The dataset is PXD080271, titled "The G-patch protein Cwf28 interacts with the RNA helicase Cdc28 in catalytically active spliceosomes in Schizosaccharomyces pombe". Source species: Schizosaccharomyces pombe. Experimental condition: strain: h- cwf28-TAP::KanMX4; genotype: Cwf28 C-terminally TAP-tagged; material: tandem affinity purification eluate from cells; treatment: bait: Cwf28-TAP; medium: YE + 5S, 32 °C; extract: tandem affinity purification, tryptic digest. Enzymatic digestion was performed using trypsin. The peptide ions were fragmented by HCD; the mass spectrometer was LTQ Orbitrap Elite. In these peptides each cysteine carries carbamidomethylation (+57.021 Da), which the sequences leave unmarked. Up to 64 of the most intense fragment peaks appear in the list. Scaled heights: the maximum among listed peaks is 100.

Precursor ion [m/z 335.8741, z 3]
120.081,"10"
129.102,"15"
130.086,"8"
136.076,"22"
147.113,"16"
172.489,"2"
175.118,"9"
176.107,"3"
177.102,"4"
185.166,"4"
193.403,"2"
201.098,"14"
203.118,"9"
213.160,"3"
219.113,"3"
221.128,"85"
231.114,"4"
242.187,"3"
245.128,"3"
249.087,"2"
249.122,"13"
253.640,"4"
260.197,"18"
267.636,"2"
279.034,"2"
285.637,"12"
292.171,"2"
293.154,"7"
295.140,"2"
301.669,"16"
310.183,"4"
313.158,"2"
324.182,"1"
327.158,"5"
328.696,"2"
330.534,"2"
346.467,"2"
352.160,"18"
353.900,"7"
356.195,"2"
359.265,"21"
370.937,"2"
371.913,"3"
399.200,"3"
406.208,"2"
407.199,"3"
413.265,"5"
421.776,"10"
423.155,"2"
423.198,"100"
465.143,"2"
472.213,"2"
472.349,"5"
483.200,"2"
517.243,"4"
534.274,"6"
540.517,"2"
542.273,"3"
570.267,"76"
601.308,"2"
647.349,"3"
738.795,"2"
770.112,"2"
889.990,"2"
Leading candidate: YKNQLVLK
Match probability: 99%
Modified residues: none
Elemental formula: C47H80N12O12
Monoisotopic mass: 1004.6019 Da
Error: -1.4 ppm
Intensity explained: 22%
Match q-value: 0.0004
Source protein: Large ribosomal subunit protein eL42 (rpl42, Q9UTI8)
Residues: 79-86
Protein's organism: Schizosaccharomyces pombe
Neutral mass: 1004.600 Da
Stretches of unproven order: K2-N3
Assignments: y1 at 147.113; y2 at 260.197; y3 at 359.265; y4 at 472.349; y7^2+ at 421.776; b3 at 406.208; b4^2+ at 267.636; b5 at 647.349; b5^2+ at 324.182; y1-H2O at 129.102; y1-NH3 at 130.086; y2-H2O at 242.187; y7-NH3^2+ at 413.265; b4-NH3 at 517.243; int. NQL at 356.195; Imm-Y at 136.076